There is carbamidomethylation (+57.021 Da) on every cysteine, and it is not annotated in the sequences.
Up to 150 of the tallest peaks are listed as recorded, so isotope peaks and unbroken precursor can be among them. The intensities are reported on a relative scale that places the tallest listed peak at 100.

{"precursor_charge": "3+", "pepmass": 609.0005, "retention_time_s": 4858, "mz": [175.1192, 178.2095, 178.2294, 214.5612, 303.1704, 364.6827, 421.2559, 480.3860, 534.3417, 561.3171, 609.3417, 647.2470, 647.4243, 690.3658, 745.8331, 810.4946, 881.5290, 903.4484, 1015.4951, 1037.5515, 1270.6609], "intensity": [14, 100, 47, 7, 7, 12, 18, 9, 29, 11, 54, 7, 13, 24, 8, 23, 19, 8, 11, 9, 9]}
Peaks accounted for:
- 175.1192: y_1
- 421.2559: y_3
- 534.3417: y_4
- 647.4243: y_5
- 810.4946: y_6
- 881.5290: y_7
- 1015.4951: b_9
Best candidate: SK[GG]GIVSEEAYILFVR (90%)
PTMs: a diglycine remnant of ubiquitin on K2; Elemental formula: C83H133N21O25; Monoisotopic mass: 1823.9781 Da; Precursor mass error: +0.8 ppm; Cleavages seen: 6 of 14; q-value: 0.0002; Order taken from the database: S1-E8, F13-V14

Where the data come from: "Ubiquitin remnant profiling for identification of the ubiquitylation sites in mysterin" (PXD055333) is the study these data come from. The sample was prepared from Homo sapiens. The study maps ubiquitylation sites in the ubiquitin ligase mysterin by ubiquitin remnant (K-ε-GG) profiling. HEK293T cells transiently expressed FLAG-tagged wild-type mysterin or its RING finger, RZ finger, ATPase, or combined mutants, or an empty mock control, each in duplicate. enzyme=trypsin. The fragmentation method was HCD, and the measurements were made on Orbitrap Fusion Lumos.